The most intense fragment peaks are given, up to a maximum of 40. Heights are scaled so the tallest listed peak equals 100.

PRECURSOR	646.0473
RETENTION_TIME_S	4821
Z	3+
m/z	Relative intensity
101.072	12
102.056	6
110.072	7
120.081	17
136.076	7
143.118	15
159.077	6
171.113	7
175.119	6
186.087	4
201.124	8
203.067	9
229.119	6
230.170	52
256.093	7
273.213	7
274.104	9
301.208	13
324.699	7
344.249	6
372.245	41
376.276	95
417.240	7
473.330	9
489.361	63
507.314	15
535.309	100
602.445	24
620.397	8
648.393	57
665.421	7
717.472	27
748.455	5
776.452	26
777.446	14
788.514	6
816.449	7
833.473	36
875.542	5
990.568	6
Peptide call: (+229.16)-AAYLQGLN(+0.98)SADLLK(+229.16) 95%
Calculated mass: 1935.1083 Da
Mass error: +6.1 ppm
Intensity explained: 90%
Protein match: Myosin-2 (Myh2, G3UW82)
Location: 387-400
Stretches of unproven order: none
Peak labels: 101.072 (immonium Q); 136.076 (immonium Y); 143.118 (internal GL-CO); 159.077 (internal SA); 171.113 (internal GL); 186.087 (internal QG); 201.124 (internal LN(+0.98)-CO); 203.067 (internal N(+0.98)S); 229.119 (internal LN(+0.98)); 230.170 (whole tag); 256.093 (internal N(+0.98)SA-H2O); 273.213 (a1); 274.104 (internal N(+0.98)SA); 301.208 (b1); 344.249 (a2); 372.245 (b2); 376.276 (y1); 489.361 (y2); 507.314 (a3); 535.309 (b3); 602.445 (y3); 620.397 (a4); 648.393 (b4); 717.472 (y4); 748.455 (a5); 776.452 (b5); 788.514 (y5); 816.449 (b6-NH3); 833.473 (b6); 875.542 (y6); 990.568 (y7)

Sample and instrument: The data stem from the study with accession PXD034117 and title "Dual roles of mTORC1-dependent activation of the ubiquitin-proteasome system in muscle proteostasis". The sample derives from Mus musculus. Sample conditions: material: skeletal muscle. The proteins had been digested by trypsin. The spectra were recorded on Q Exactive HF.